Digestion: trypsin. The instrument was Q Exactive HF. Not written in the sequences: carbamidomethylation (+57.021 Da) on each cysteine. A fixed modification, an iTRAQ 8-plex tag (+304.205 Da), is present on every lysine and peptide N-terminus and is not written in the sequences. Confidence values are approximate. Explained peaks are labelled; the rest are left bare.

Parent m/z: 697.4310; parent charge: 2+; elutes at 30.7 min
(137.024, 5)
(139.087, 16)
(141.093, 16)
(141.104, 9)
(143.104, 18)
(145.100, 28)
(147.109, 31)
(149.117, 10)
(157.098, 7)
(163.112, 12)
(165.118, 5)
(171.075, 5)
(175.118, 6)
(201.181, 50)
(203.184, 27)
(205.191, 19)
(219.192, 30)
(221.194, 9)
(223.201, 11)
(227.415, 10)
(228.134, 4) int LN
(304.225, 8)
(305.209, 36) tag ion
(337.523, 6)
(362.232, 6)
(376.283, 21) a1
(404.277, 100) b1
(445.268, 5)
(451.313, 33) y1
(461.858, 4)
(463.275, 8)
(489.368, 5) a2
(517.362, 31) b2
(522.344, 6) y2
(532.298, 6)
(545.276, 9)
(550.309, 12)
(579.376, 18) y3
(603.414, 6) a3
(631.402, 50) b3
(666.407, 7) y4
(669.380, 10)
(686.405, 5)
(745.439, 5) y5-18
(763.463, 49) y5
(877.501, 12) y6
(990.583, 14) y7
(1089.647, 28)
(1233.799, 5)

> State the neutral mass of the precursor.
1392.847 Da = 2 × (m/z − 1.00728).

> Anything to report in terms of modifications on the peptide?
The answer is no.

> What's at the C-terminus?
Lysine, i.e. K.

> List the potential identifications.
VLNPSGAK, firm, 99%

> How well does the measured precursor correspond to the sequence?
The calculated m/z equals 697.4348; accordingly, the error equals -5.4 ppm.

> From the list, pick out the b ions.
b1, b2 and b3.

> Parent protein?
Filamin C (FLNC, A0A452FH25), residues 1293 to 1300.

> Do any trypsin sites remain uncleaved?
None were missed.